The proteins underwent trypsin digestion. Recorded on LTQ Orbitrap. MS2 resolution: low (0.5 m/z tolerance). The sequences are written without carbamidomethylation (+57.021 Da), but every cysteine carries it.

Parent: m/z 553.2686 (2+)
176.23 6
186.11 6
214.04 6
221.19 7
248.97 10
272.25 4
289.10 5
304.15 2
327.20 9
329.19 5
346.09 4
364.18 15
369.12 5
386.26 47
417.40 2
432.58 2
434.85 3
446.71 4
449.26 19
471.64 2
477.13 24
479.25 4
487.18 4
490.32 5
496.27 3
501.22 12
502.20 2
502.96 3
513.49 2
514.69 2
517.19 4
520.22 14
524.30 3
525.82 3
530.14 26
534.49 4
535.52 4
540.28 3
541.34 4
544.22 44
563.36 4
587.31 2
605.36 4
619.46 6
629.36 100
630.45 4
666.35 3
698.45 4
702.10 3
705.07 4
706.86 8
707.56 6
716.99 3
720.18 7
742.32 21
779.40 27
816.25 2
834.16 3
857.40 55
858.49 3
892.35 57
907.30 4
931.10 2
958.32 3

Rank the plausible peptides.
FTDIAGDGGPR
Assignment confidence: 0.99

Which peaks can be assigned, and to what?
221.19 = a2 | 248.97 = b2 | 272.25 = y2 | 329.19 = y3 | 346.09 = b3-H2O | 364.18 = b3 | 386.26 = y4 | 449.26 = a4 | 477.13 = b4 | 501.22 = y5 | 502.20 = y5 13C | 520.22 = a5 | 530.14 = b5-H2O | 540.28 = y6-H2O | 544.22 = p-H2O 2+ | 587.31 = b6-H2O | 605.36 = b6 | 629.36 = y7 | 630.45 = y7 13C | 720.18 = b7 | 742.32 = y8 | 816.25 = b9-H2O | 857.40 = y9 | 858.49 = y9 13C | 958.32 = y10

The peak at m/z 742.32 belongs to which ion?
The ion y8 gives the peak at m/z 742.32; it corresponds to the last 8 residues (IAGDGGPR), charge 1+.

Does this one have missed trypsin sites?
Count: 0.